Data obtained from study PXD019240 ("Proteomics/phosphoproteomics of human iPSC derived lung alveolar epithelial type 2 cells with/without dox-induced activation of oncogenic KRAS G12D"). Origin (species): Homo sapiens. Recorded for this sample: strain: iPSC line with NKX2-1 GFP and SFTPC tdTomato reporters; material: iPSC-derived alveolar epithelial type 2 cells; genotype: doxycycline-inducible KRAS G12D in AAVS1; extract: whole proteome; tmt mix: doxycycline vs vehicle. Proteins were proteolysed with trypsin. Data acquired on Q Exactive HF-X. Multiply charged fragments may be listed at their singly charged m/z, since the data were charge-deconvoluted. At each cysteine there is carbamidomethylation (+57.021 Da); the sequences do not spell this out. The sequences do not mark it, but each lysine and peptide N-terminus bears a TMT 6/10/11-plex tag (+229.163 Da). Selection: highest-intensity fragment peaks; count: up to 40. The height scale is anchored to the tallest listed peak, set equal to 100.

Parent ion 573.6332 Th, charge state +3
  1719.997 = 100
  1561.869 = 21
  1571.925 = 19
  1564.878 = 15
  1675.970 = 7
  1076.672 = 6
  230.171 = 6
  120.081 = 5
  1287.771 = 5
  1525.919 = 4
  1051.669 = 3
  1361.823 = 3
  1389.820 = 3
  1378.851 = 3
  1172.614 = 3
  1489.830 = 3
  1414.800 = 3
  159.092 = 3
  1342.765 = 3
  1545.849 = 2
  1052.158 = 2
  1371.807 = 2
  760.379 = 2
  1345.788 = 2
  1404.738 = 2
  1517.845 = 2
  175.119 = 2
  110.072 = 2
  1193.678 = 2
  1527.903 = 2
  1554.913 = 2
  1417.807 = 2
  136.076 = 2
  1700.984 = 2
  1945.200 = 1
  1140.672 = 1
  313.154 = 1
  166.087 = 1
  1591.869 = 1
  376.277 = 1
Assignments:
  175.119 y1 +R
  760.379 y6
  159.092 imm. W
  230.171 cleaved tag
Rank 1: GLGNTWTPICNTR, low
Observed mass: 1717.878 Da